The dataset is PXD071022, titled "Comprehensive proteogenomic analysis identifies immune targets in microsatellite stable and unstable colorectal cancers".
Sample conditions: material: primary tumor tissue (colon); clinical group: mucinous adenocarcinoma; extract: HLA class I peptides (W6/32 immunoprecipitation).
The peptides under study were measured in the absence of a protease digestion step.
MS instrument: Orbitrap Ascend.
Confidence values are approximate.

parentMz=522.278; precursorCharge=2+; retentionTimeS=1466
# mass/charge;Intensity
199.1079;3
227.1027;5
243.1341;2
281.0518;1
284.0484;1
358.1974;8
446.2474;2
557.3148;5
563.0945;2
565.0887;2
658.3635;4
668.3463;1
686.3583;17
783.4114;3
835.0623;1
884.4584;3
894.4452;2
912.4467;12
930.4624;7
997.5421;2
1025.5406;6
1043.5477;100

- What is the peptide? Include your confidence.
  - RTNGKEPEL (very strong)

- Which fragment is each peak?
  y2-H2O at 243.1341, y3 at 358.1974, b5 at 557.3148, a6 at 658.3635, b6-H2O at 668.3463, b6 at 686.3583, b7 at 783.4114, a8 at 884.4584, b8-H2O at 894.4452, b8 at 912.4467, precursor at 1043.5477

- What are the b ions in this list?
  b5, b6, b7 and b8.

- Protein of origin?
  Large ribosomal subunit protein eL21 (RPL21, P46778), residues 142 to 150.

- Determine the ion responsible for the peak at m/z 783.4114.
  Assignment for m/z 783.4114: b7, i.e. the first 7 residues (RTNGKEP), charge 1+.

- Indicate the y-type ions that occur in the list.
  y3.